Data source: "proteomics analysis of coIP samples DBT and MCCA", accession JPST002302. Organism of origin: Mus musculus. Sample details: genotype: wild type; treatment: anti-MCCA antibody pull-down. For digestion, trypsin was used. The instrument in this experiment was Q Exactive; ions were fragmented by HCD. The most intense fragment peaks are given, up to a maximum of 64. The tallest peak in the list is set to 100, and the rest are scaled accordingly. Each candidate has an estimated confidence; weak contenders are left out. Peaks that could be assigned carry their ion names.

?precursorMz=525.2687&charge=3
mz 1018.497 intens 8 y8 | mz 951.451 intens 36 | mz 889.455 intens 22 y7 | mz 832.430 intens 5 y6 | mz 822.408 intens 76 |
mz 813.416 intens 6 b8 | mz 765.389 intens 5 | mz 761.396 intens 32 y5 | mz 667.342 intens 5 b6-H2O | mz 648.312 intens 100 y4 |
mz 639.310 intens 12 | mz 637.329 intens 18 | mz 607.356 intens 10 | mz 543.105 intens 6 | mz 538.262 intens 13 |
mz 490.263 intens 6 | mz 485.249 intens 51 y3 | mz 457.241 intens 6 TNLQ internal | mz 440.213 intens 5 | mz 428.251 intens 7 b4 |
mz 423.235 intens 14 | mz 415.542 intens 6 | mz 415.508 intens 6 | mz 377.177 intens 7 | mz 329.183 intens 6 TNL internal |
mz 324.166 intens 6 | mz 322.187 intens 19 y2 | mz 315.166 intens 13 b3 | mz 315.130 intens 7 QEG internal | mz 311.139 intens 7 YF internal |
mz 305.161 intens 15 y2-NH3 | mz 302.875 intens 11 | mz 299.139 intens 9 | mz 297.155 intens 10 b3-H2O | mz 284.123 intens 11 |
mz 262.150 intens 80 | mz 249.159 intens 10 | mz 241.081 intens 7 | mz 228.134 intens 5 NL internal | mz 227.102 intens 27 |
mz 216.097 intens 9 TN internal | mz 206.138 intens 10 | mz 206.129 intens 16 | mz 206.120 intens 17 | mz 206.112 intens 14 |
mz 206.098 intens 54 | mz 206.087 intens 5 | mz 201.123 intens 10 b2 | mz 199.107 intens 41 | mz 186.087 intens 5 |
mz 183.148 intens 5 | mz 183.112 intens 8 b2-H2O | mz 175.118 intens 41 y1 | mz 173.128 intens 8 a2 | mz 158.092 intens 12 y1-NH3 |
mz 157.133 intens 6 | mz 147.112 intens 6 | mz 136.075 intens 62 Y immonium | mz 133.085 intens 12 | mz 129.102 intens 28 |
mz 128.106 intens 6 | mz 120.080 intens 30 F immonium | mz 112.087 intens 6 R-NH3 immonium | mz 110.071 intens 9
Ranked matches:
- VTNLQEGAIYYFR, probability 99%
Chemical formula: C73H108N18O21
Calculated mass: 1572.7936 Da
Share of listed intensity explained: 45%
Precursor neutral mass: 1572.784 Da
Probable co-eluting peptide: VSHLLGINVTDFTR (3+, m/z 524.62): b3 324.166, y3 423.235, y4 538.262, b6 607.356, y5 639.310